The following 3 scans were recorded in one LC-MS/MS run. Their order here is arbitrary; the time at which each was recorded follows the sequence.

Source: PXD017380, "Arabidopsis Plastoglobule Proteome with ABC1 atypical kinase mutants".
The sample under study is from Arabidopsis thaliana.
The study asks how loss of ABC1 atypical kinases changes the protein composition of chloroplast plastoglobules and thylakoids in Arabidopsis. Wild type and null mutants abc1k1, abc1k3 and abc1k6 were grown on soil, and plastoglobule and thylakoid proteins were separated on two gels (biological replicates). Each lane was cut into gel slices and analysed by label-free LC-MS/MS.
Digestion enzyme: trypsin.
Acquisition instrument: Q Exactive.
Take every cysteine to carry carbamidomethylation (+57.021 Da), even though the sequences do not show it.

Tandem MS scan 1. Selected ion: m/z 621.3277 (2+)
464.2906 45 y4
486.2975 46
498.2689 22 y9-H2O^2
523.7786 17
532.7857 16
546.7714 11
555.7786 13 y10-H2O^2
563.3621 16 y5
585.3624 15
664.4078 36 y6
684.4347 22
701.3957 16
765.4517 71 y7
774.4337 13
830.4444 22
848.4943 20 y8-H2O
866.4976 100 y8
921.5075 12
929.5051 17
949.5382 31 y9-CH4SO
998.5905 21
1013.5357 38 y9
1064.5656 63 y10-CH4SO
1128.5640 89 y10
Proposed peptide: IDM[+15.9949]TTTVLGFK (confidence 99%)
Recorded at 33.5 min

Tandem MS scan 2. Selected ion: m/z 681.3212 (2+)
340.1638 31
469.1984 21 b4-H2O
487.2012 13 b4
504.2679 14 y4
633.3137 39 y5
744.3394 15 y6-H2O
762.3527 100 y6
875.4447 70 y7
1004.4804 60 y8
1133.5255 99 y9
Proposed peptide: EVEEIEEEVEK (confidence 99%)
Recorded at 30.3 min

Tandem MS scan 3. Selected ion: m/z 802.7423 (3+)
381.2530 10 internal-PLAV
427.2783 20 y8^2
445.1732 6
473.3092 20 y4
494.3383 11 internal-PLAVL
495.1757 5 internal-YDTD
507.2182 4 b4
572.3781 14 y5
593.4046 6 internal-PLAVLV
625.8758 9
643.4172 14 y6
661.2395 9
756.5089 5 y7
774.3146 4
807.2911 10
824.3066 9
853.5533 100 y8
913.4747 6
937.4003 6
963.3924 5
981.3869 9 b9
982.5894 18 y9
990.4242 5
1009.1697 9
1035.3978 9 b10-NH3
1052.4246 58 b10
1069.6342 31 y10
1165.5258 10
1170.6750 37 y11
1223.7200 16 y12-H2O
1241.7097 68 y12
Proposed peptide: DIYDTDGSNAIATSEPLAVLVNK (confidence 99%)
Recorded at 41.8 min